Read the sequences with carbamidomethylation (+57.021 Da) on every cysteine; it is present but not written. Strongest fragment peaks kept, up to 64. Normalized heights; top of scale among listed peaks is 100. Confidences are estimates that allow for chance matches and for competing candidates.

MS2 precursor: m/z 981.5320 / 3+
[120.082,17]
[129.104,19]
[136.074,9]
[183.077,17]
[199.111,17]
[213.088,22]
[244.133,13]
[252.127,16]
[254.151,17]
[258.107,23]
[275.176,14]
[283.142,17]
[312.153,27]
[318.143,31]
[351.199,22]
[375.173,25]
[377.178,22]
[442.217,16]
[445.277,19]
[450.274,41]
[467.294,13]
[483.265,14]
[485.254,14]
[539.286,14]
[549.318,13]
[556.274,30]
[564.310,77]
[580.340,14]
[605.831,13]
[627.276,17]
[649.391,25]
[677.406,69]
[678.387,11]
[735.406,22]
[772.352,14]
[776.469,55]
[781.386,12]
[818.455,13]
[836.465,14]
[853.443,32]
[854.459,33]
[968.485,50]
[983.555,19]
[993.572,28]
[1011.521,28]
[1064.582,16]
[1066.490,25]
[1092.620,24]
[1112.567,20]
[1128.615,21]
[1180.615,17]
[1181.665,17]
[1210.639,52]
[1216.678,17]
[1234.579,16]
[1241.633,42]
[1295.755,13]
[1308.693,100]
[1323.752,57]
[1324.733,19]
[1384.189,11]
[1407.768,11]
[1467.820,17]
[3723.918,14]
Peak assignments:
* 120.082 = immonium F
* 136.074 = immonium Y
* 312.153 = PDV internal
* 483.265 = b9-H2O++
* 485.254 = y3+
* 605.831 = b12++
* 735.406 = b7+
* 818.455 = b8-H2O+
* 836.465 = b8+
* 853.443 = y7+
* 1011.521 = y9+
* 1112.567 = y10+
* 1210.639 = b12+
* 1308.693 = y12+
* 1323.752 = b13+
* 1407.768 = y13+
First choice: HLQGSVLTFIGGLPDVPVTSAPVTAFYR
Assignment confidence: 90%
Modified residues: none
Chemical formula: C137H212N34O38
Calculated monoisotopic mass: 2941.5702 Da
Error: +1.4 ppm
Explained intensity: 28%
Cleavages seen: 10 of 27
Observed mass: 2941.574 Da

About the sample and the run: Origin (species): Sus scrofa domesticus. Sample details: material: spermatozoa. Enzyme used for proteolysis: trypsin. Spectra from TripleTOF 5600.